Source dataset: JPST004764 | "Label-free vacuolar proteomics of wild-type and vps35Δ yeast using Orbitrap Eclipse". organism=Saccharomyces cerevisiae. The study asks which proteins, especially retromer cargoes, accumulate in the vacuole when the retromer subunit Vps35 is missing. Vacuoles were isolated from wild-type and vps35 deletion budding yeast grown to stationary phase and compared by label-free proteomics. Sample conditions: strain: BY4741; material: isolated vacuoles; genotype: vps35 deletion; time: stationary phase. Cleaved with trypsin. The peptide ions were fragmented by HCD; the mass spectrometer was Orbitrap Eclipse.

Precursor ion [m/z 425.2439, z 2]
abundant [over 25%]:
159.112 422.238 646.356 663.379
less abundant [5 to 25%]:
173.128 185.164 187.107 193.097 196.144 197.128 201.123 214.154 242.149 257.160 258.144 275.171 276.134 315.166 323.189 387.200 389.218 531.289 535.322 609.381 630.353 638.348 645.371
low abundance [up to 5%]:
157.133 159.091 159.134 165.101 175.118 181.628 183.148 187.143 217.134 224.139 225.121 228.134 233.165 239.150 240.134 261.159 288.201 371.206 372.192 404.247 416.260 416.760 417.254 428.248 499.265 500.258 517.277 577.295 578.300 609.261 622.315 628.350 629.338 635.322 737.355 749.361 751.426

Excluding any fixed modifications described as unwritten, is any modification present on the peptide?
No reportable modification.

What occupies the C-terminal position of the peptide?
That is lysine (K).

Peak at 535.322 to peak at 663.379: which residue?
Observed difference: 128.057. Matching residue: glutamine (Q). Residue mass: 128.059.

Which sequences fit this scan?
{"SVQIFQK": "fairly high"}

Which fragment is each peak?
159.112: a2
187.107: b2
214.154: int(QI-CO)
228.134: int(VQ)
233.165: int(IF-CO)
242.149: int(QI)
257.160: y2-H2O
258.144: y2-NH3
261.159: int(IF)
275.171: y2
276.134: int(FQ)
315.166: b3
389.218: int(QIF)
422.238: y3
428.248: b4
517.277: int(QIFQ)
535.322: y4
646.356: y5-NH3
663.379: y5

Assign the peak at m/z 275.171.
m/z 275.171 is y2: the last 2 residues (QK), charge 1+.